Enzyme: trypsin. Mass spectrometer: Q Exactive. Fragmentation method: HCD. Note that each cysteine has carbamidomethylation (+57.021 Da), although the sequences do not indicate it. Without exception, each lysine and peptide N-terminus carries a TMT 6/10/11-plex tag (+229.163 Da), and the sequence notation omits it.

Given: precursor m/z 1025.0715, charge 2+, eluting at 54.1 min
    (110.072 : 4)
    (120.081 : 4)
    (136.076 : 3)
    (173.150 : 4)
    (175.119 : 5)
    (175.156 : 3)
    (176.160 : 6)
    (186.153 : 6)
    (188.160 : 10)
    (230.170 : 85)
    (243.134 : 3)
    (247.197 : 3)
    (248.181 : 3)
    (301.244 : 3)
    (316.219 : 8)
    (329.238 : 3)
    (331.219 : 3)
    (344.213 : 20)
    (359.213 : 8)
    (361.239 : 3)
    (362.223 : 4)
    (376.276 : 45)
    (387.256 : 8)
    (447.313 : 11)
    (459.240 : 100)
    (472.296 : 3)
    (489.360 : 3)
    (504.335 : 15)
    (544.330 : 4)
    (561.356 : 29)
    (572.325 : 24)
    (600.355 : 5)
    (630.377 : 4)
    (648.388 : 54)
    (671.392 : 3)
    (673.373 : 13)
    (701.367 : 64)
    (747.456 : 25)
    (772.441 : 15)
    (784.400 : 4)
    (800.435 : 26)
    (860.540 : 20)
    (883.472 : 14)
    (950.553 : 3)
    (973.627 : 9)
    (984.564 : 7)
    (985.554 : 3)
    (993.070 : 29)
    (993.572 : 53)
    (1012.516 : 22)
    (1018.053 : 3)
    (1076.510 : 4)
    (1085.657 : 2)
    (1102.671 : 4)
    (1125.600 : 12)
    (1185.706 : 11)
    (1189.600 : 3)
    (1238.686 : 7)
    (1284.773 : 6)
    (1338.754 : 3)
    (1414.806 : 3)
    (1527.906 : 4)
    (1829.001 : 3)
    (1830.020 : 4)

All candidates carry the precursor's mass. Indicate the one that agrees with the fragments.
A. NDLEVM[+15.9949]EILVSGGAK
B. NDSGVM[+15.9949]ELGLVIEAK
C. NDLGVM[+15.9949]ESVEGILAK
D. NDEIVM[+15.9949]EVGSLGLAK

NDLEVM[+15.9949]EILVSGGAK, option A. Looking at matched b and y ions, we get 16 for A, 4 for B, 5 for C and 9 for D.

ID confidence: 99%
Peak assignments:
m/z 459.240: b2
m/z 230.170: tag ion
m/z 701.367: b4
m/z 648.388: y5
m/z 993.572: precursor-CH4SO(2+) iso1
m/z 376.276: y1
m/z 561.356: y4
m/z 993.070: precursor-CH4SO(2+)
m/z 800.435: b5
m/z 747.456: y6
m/z 572.325: b3
m/z 1012.516: b7-CH4SO
m/z 344.213: b1
m/z 860.540: y7
m/z 772.441: a5
m/z 504.335: y3
m/z 883.472: b6-CH4SO
m/z 673.373: a4
m/z 1125.600: b8-CH4SO
m/z 447.313: y2
m/z 1185.706: y10-CH4SO
m/z 973.627: y8
m/z 316.219: a1
m/z 1238.686: b9-CH4SO
m/z 1284.773: y11-CH4SO
m/z 1102.671: y9
m/z 1076.510: b7
m/z 630.377: y5-H2O
m/z 544.330: a3
m/z 243.134: int(LE)
m/z 1189.600: b8